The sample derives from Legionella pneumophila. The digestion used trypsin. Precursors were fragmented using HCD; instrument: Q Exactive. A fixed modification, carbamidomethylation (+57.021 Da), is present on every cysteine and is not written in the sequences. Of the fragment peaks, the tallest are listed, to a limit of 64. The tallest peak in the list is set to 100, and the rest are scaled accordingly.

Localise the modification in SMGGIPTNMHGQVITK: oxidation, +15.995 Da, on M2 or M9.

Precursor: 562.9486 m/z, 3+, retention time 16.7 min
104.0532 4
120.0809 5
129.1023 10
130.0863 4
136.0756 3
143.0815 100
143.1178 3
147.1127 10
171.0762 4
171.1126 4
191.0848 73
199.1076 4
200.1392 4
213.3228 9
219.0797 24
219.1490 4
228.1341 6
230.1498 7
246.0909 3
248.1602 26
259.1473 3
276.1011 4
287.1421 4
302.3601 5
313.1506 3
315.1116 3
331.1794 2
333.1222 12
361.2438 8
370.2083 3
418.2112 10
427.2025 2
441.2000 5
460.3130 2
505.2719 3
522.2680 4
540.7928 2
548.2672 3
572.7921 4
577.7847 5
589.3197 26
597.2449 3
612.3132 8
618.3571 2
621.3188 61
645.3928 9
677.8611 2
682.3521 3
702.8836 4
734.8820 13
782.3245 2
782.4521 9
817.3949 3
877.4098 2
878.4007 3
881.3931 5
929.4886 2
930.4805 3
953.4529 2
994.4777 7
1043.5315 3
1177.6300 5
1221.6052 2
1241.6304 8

Position of the modification: M9. Written out: SMGGIPTNM[+15.9949]HGQVITK. Looking at b2 at 219.0797, y11(2+) at 621.3188 and y14(2+) at 734.8820, the match is with M9, not with M2.

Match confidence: 99%
Fragment ions: {"y1": 147.11, "y2": 248.16, "y3": 361.24, "y4": 460.31, "y6": 645.39, "y7": 782.45, "y8": 929.49, "y9": 1043.53, "y9(2+)": 522.27, "y10(2+)": 572.79, "y11": 1241.63, "y11(2+)": 621.32, "y12(2+)": 677.86, "y14(2+)": 734.88, "b2": 219.08, "b3": 276.10, "b4": 333.12, "y1-18": 129.10, "y1-17": 130.09, "y2-18": 230.15, "y10-64(2+)": 540.79, "y11-64": 1177.63, "y11-64(2+)": 589.32, "y11-18(2+)": 612.31, "y14-64(2+)": 702.88, "b4-18": 315.11, "a2": 191.08, "int GI-28": 143.12, "int GI": 171.11, "int PT": 199.11, "int QV-28": 200.14, "int QV": 228.13, "int MGG": 246.09, "int PTN": 313.15, "int PTNM[+15.9949]H": 597.24, "Imm-M": 104.05}